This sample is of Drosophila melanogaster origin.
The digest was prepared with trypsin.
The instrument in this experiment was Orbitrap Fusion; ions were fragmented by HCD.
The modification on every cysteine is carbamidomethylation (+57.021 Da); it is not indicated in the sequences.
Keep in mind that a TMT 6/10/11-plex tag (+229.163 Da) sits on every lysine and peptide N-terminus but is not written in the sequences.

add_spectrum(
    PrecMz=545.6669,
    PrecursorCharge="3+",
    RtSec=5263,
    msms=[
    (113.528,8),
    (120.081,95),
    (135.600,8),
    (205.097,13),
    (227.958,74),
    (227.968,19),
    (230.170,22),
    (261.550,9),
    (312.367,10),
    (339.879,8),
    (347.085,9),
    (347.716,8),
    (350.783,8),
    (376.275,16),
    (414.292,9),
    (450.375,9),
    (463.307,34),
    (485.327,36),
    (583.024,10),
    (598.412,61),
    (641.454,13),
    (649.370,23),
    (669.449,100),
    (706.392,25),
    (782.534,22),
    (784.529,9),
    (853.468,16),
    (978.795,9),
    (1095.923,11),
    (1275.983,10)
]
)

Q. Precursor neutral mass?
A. The calculation (m/z − 1.00728) × 3 returns 1633.979 Da.

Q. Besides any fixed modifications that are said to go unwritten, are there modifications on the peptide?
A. No, none.

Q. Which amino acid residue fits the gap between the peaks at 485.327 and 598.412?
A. The observed gap, 113.085, agrees with the residue mass of leucine or isoleucine (L/I), 113.084.

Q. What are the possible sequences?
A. ALALALFGGESK
Conf.: firm

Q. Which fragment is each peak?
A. y1 at 376.275 | y2 at 463.307 | y4 at 649.370 | y5 at 706.392 | y6 at 853.468 | b2 at 414.292 | b3 at 485.327 | b4 at 598.412 | b5 at 669.449 | b6 at 782.534 | a5 at 641.454 | FG internal at 205.097 | imm F at 120.081 | cleaved tag at 230.170

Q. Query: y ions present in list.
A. y1, y2, y4, y5 and y6.

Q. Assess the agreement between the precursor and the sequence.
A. Since the calculated m/z is 545.6676, the error works out to -1.2 ppm.

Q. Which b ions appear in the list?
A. b2, b3, b4, b5 and b6.

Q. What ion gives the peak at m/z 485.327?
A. m/z: 485.327 | Ion: b3 | Description: the first 3 residues (ALA), charge 1+